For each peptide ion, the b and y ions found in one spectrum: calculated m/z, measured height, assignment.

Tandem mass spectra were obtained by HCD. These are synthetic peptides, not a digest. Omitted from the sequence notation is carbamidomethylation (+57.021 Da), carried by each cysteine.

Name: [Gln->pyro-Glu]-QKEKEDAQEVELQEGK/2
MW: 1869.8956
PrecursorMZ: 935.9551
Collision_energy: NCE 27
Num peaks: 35
147.11 12 y1
204.13 100 y2
240.13 37 b2
333.18 85 y3
369.18 32 b3
461.24 68 y4
497.27 57 b4
574.32 85 y5
584.78 4 b10²⁺
626.31 62 b5
649.30 12 b11²⁺
703.36 100 y6
705.84 7 b12²⁺
741.34 95 b6
751.87 74 y13²⁺
769.87 11 b13²⁺
802.43 59 y7
812.38 57 b7
816.39 40 y14²⁺
834.39 29 b14²⁺
862.90 18 b15²⁺
931.47 67 y8
940.44 62 b8
1059.53 47 y9
1069.48 47 b9
1130.57 74 y10
1168.55 65 b10
1245.60 64 y11
1297.59 49 b11
1374.64 47 y12
1410.67 48 b12
1502.73 5 y13
1538.73 37 b13
1667.78 28 b14
1724.80 3 b15

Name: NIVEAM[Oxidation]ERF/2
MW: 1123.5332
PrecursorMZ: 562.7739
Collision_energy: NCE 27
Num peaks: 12
166.09 2 y1
228.13 50 b2
322.19 2 y2
327.20 15 b3
449.21 8 y7²⁺
451.23 3 y3
456.25 2 b4
505.75 2 y8²⁺
598.27 6 y4
669.30 22 y5
798.35 49 y6
897.41 100 y7

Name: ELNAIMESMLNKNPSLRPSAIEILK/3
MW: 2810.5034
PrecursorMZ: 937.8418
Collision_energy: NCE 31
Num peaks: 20
147.11 68 y1
243.13 35 b2
260.20 44 y2
357.18 62 b3
373.28 17 y3
428.21 98 b4
541.30 26 b5
719.42 17 y13²⁺
783.47 15 y14²⁺
840.49 15 y15²⁺
893.45 30 b16²⁺
897.04 30 y16²⁺
1006.07 38 y18²⁺
1070.59 47 y19²⁺
1099.06 17 b20²⁺
1136.11 100 y20²⁺
1192.66 47 y21²⁺
1276.66 29 b23²⁺
1285.20 14 y23²⁺
1323.80 36 y12

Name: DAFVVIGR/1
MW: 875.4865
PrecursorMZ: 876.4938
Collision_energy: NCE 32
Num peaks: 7
175.12 28 y1
232.14 7 y2
334.14 63 b3
345.22 11 y3
433.21 86 b4
532.28 44 b5
761.47 100 y7

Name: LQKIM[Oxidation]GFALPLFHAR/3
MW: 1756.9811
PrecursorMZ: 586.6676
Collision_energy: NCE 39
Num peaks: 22
175.12 21 y1
192.11 2 y3²⁺
242.15 12 b2
246.16 7 y2
265.65 3 y4²⁺
322.19 4 y5²⁺
370.24 4 b3
370.71 15 y6²⁺
383.21 18 y3
483.33 4 b4
530.28 45 y4
630.36 1 b5
643.37 26 y5
687.39 3 b6
688.39 1 b12²⁺
740.42 100 y6
853.50 8 y7
905.49 5 b8
924.54 6 y8
1018.58 1 b9
1071.61 1 y9
1128.63 4 y10

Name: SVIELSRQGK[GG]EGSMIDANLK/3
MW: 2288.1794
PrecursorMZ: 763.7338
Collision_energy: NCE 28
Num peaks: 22
147.11 15 y1
187.11 36 b2
260.20 13 y2
300.19 15 b3
374.24 8 y3
429.23 23 b4
445.28 14 y4
560.30 14 y5
671.36 9 b11²⁺
673.39 19 y6
688.85 7 y12²⁺
785.45 11 b7
804.43 9 y7
830.93 16 y14²⁺
874.44 63 y15²⁺
891.46 17 y8
922.96 13 b16²⁺
930.98 74 y16²⁺
948.48 34 y9
995.50 90 y17²⁺
1052.05 100 y18²⁺
1077.52 19 y10

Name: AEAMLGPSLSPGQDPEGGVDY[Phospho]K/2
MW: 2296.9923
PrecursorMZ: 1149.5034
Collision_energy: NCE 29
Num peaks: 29
147.11 2 y1
201.09 13 b2
272.12 45 b3
390.14 21 y2
403.16 18 b4
505.17 18 y3
516.25 9 b5
573.27 11 b6
604.24 3 y4
661.26 7 y5
671.27 5 y12²⁺
714.79 3 y13²⁺
718.28 25 y6
757.35 7 b8
847.32 2 y7
863.37 14 y16²⁺
870.44 5 b9
891.88 15 y17²⁺
944.38 100 y8
948.42 4 y18²⁺
957.47 9 b10
1013.95 2 y19²⁺
1059.40 15 y9
1244.48 15 y11
1341.54 45 y12
1428.57 15 y13
1541.65 3 y14
1725.74 5 y16
1782.76 5 y17

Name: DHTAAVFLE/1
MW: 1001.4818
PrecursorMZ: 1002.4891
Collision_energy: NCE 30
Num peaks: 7
253.09 47 b2
354.14 26 b3
425.18 37 b4
496.22 100 b5
595.28 68 b6
742.35 38 b7
855.44 16 b8

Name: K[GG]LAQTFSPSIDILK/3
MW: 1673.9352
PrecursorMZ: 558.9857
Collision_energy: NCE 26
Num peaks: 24
147.11 4 y1
260.20 2 y2
278.17 2 b4²⁺
328.69 7 b5²⁺
356.23 5 b2
373.28 4 y3
393.24 100 y7²⁺
402.22 7 b6²⁺
427.27 5 b3
436.76 34 y8²⁺
445.74 29 b7²⁺
488.31 4 y4
510.29 1 y9²⁺
555.32 14 b4
601.39 5 y5
651.84 1 b11²⁺
656.37 46 b5
688.42 14 y6
708.38 1 b12²⁺
785.48 89 y7
803.44 18 b6
872.51 52 y8
890.47 14 b7
1019.58 4 y9

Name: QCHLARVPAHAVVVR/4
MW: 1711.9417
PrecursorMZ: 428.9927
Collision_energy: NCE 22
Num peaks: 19
175.12 10 y1
272.18 9 y5²⁺
274.19 6 y2
289.10 7 b2
340.71 7 y6²⁺
373.26 94 y3
390.87 61 b10³⁺
392.24 16 y11³⁺
414.55 54 b11³⁺
429.94 27 y12³⁺
433.23 7 b7²⁺
447.57 14 b12³⁺
472.32 94 y4
475.62 96 y13³⁺
517.27 26 b9²⁺
528.97 50 y14³⁺
543.36 100 y5
585.80 20 b10²⁺
1287.80 6 y12

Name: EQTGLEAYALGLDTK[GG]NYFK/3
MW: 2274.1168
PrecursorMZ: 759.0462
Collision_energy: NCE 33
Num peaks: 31
147.11 12 y1
258.11 20 b2
294.18 15 y2
359.16 5 b3
416.18 2 b4
457.24 10 y3
457.74 4 y6²⁺
515.25 4 y7²⁺
529.26 3 b5
571.29 20 y4
571.80 4 y8²⁺
600.31 8 y9²⁺
656.85 10 y10²⁺
658.30 3 b6
692.37 5 y11²⁺
729.34 9 b7
773.90 3 y12²⁺
809.42 6 y13²⁺
813.43 16 y5
873.94 3 y14²⁺
892.40 5 b8
914.47 33 y6
963.44 4 b9
991.48 3 b17²⁺
1029.50 49 y7
1142.58 20 y8
1199.61 100 y9
1312.69 36 y10
1383.73 28 y11
1546.79 11 y12
1617.83 4 y13

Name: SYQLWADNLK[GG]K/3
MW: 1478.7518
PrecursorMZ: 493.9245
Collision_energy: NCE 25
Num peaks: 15
147.11 46 y1
251.10 59 b2
379.16 61 b3
389.25 48 y2
401.72 19 y6²⁺
492.25 39 b4
494.76 76 y7²⁺
502.33 25 y3
551.31 28 y8²⁺
615.34 34 y9²⁺
616.38 36 y4
678.32 13 b5
731.40 62 y5
802.44 100 y6
988.52 48 y7

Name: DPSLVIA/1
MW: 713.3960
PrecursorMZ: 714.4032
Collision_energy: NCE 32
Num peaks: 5
213.09 14 b2
300.12 50 b3
413.20 50 b4
512.27 100 b5
625.36 11 b6